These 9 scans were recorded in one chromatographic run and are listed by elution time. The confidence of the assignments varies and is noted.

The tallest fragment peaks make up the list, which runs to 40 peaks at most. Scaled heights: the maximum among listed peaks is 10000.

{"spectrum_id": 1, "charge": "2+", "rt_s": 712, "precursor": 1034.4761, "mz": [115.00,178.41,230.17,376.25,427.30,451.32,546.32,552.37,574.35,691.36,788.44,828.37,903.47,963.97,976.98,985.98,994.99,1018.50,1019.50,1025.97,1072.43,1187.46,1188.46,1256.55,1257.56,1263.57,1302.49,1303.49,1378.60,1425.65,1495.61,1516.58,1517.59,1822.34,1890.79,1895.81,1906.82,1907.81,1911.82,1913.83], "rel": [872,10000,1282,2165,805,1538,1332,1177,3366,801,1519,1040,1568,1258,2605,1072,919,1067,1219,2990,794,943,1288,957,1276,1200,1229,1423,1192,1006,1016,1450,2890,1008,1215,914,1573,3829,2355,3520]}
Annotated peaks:
- y1, 451.32
- y2, 552.37
- y4, 788.44
- y5, 903.47
- y6, 1018.50
- b1, 376.25
- b4, 691.36
- b11, 1516.58
- y6 M+1, 1019.50
Sequences that fit:
#1 (+304.21)-AAEDDEDDDVDTK(+304.21) + a sodium ion in place of a proton (+21.982 Da) (site open), 90%

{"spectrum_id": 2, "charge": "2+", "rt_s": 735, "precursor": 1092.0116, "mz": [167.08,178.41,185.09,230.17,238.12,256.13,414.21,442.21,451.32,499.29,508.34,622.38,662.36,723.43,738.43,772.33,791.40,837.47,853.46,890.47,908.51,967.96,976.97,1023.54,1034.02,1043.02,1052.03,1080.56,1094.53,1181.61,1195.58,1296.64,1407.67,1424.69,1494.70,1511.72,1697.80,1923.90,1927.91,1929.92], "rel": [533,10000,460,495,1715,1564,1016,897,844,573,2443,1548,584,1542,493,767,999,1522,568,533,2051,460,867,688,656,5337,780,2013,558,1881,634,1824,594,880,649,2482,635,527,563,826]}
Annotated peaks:
- y1, 451.32
- y2, 508.34
- y3, 622.38
- y4, 723.43
- y5, 837.47
- y6, 908.51
- y7, 1023.54
- y8, 1080.56
- y9, 1181.61
- y10, 1296.64
- y11, 1424.69
- y12, 1511.72
- y13, 1697.80
- y16 2+, 976.97
- y11-NH3, 1407.67
- y12-NH3, 1494.70
- y16-H2O 2+, 967.96
- PS-H2O internal, 167.08
- PS internal, 185.09
- PSA-H2O internal, 238.12
- PSA internal, 256.13
- PSAW internal, 442.21
Sequences that fit:
#1 TEPSAWSQDTGDANTNGK(+304.21), 99%

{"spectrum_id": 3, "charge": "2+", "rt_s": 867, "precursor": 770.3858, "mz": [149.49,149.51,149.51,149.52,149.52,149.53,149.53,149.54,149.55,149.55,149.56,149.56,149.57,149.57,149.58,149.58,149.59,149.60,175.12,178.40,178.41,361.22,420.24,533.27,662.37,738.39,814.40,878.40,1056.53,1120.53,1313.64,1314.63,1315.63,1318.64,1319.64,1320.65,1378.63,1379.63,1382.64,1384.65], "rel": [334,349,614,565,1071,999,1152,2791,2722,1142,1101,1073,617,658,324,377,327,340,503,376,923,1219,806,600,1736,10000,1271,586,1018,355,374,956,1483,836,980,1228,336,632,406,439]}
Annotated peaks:
- y1, 175.12
- y3, 361.22
- y8, 878.40
- y10, 1120.53
- b1, 420.24
- b3, 662.37
- y8-CH4SO, 814.40
- y10-CH4SO, 1056.53
- p-CH4SO 2+, 738.39
Sequences that fit:
#1 (+304.21)-DLEPGTM(+15.99)DSVR, 45%
#2 (+304.21)-DLEP(+15.99)GTMDSVR, 10%
#3 anything else, 45%

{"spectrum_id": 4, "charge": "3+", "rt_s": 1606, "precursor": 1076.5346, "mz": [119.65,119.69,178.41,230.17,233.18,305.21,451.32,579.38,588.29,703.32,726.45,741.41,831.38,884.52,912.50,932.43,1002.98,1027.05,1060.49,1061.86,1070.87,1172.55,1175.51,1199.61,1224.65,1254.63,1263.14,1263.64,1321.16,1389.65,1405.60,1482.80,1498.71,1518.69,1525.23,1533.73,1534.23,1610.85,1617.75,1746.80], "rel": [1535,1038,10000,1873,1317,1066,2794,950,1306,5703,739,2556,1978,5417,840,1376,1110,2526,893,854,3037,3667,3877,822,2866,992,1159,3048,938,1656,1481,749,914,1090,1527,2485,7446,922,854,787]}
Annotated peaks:
- y1, 451.32
- y2, 579.38
- y3, 726.45
- y5, 884.52
- y9, 1224.65
- y11 2+, 741.41
- y12, 1610.85
- y16 2+, 1027.05
- y20 2+, 1263.14
- b3, 588.29
- b4, 703.32
- b5, 831.38
- b6, 932.43
- b7, 1060.49
- b8, 1175.51
- b10, 1405.60
- b11, 1518.69
- b12, 1617.75
- b13, 1746.80
- b19 2+, 1172.55
- y20-NH3 2+, 1254.63
- p-NH3 3+, 1070.87
- whole tag, 305.21
- y20 2+ M+1, 1263.64
Sequences that fit:
#1 (+304.21)-D(-18.01)GEDQTQDTELVETRPAGDGTFQK(+304.21), 60%
#2 (+304.21)-DGE(-18.01)DQTQDTELVETRPAGDGTFQK(+304.21), 30%

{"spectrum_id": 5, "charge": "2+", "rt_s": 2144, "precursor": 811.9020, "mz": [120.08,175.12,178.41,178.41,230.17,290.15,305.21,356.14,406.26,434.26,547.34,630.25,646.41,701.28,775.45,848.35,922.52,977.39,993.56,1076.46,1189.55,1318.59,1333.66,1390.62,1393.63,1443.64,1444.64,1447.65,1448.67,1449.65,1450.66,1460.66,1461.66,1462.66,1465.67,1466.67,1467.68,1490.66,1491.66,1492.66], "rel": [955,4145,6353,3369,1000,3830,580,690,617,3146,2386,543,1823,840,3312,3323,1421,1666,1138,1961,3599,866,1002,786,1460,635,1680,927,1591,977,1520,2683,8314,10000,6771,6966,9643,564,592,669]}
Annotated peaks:
- y1, 175.12
- y2, 290.15
- y5, 630.25
- y6, 701.28
- y7, 848.35
- y8, 977.39
- y9, 1076.46
- y10, 1189.55
- b1, 434.26
- b2, 547.34
- b3, 646.41
- b4, 775.45
- b5, 922.52
- b6, 993.56
- b9, 1333.66
- a1, 406.26
- immonium F, 120.08
- whole tag, 305.21
Sequences that fit:
#1 (+304.21)-ELVEFAQDD(-18.01)DR, 45%
#2 (+304.21)-ELVEFAQD(-18.01)DDR, 45%

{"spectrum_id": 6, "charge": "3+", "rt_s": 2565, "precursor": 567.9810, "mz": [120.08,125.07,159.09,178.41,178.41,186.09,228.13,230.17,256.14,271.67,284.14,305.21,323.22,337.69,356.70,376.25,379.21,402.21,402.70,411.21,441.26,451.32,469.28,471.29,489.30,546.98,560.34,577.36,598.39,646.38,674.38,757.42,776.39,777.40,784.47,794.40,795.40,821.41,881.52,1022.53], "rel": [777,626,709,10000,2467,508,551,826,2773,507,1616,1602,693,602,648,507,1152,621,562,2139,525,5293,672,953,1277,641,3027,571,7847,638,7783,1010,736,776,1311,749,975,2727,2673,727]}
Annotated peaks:
- y1, 451.32
- y2, 598.39
- y3, 784.47
- y4, 881.52
- y4 2+, 441.26
- b2, 489.30
- b3, 560.34
- b4, 674.38
- b5, 821.41
- b2-H2O, 471.29
- b5-CH4SO, 757.42
- a4, 646.38
- AN internal, 186.09
- PW-CO internal, 256.14
- PW internal, 284.14
- immonium F, 120.08
- immonium W, 159.09
- whole tag, 305.21
Sequences that fit:
#1 (+304.21)-PSANM(+15.99)PWFK(+304.21), 99%

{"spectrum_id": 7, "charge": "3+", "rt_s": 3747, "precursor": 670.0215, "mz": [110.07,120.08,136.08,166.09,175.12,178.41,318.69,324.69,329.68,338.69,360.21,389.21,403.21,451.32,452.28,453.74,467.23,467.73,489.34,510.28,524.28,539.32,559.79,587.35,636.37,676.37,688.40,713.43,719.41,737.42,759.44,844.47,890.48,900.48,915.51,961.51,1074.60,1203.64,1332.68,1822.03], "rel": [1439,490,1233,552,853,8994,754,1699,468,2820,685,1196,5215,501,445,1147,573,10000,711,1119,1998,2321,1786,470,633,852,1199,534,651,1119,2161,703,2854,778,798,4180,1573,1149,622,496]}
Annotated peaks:
- y1, 175.12
- y5, 587.35
- y6, 688.40
- y7, 759.44
- y8, 890.48
- y9, 961.51
- y10, 1074.60
- y11, 1203.64
- y12, 1332.68
- b1, 452.28
- b2, 539.32
- b3, 676.37
- b3 2+, 338.69
- b4 2+, 403.21
- b5 2+, 467.73
- b6 2+, 524.28
- b7 2+, 559.79
- b3-H2O 2+, 329.68
- immonium H, 110.07
- immonium F, 120.08
Sequences that fit:
#1 (+304.21)-FSHEEIAMATVT(+27.99)ALR, 80%
#2 anything else, 20%

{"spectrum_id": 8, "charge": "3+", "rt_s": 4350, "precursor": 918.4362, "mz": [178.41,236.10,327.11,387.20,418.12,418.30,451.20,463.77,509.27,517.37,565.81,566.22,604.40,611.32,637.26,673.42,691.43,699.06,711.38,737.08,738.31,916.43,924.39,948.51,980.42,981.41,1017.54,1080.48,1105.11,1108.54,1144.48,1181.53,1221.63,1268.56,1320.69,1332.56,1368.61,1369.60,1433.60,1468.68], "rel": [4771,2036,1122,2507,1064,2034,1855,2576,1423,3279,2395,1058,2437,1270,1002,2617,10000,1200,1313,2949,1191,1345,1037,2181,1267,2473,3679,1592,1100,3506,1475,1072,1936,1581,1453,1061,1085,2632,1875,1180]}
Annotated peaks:
- y3, 451.20
- y4, 566.22
- y5, 637.26
- y6, 738.31
- y7, 924.39
- y8, 981.41
- y9, 1144.48
- y11, 1332.56
- y12, 1433.60
- b1, 418.30
- b2, 517.37
- b3, 604.40
- b4, 691.43
- b6, 948.51
- b7, 1108.54
- b8, 1221.63
- b9, 1320.69
- y3-CH4SO, 387.20
- y9-CH4SO, 1080.48
- y10-CH4SO, 1181.53
- y11-CH4SO, 1268.56
- y12-CH4SO, 1369.60
- y13-CH4SO, 1468.68
- b4-H2O, 673.42
- PC(+57.02)C(+57.02) internal, 418.12
Sequences that fit:
#1 (+304.21)-LVSSPC(+57.02)C(+57.02)IVTSTYGWTAN(+0.98)M(+15.99)ER, 99%

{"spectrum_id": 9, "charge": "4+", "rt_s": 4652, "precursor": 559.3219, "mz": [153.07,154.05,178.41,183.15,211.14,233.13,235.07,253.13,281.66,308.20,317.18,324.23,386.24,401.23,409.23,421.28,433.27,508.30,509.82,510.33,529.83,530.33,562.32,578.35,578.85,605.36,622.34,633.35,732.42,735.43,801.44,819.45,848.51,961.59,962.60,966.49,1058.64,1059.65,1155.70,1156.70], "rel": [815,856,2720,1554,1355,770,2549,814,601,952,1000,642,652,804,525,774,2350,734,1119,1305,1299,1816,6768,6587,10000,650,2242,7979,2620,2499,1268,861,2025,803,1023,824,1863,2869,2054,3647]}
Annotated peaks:
- y2, 253.13
- y3, 409.23
- y4, 508.30
- y5, 622.34
- y6, 735.43
- y7, 848.51
- y8, 961.59
- y9, 1058.64
- y9 2+, 529.83
- y10, 1155.70
- y10 2+, 578.35
- b1, 433.27
- b2, 562.32
- b3, 633.35
- b4, 732.42
- b5, 819.45
- b6, 966.49
- b5-H2O, 801.44
- a3, 605.36
- IP-CO internal, 183.15
- IP internal, 211.14
- SM(+15.99) internal, 235.07
- IPP internal, 308.20
- PLL internal, 324.23
- IPPL internal, 421.28
Sequences that fit:
#1 (+304.21)-QEAVSM(+15.99)IPPLLLNVRPH, 99%

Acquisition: Origin (species): Homo sapiens. Sample details: strain: HCT116; material: cell lysate; extract: soluble fraction after 48-58 °C heat gradient; multiplexed treatments: water control, O-acetyl-ADP-ribose, ADP-ribose, nicotinamide, NAD, AMP (1 mM each). Proteolysis was carried out with trypsin. The instrument in this experiment was Orbitrap Fusion Lumos; ions were fragmented by HCD.